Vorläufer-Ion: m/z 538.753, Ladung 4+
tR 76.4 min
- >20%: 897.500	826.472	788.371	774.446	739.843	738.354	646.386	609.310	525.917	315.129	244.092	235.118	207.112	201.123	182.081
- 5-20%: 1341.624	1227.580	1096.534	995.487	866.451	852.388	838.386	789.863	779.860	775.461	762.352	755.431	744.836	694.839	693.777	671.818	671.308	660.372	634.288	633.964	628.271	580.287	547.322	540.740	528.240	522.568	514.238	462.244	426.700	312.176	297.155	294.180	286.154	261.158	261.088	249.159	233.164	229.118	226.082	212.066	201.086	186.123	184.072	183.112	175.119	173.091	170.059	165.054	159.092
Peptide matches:
#1 YAENVPHNMTEKEFWTR - secure, 99%
Taxon: Homo sapiens
Fragment annotation: [(159.092, "W immonium"), (175.119, "y1"), (207.112, "a2"), (315.129, "internal AEN"), (462.244, "y3"), (525.917, "y12+++"), (609.310, "y4"), (671.308, "y10++"), (738.354, "y5"), (739.843, "y11++"), (779.860, "y12-NH3++"), (788.371, "y12++"), (866.451, "y6"), (995.487, "y7"), (1096.534, "y8"), (1227.580, "y9"), (1341.624, "y10")]

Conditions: Organism(s): Homo sapiens. Experimental condition: strain: K562; treatment: none (nuclear proteome); extract: nuclear extract, FASP digest; method: label-free, SAX fractionation; fraction: SAX pH 5. The protease used was trypsin. Fragmentation: HCD.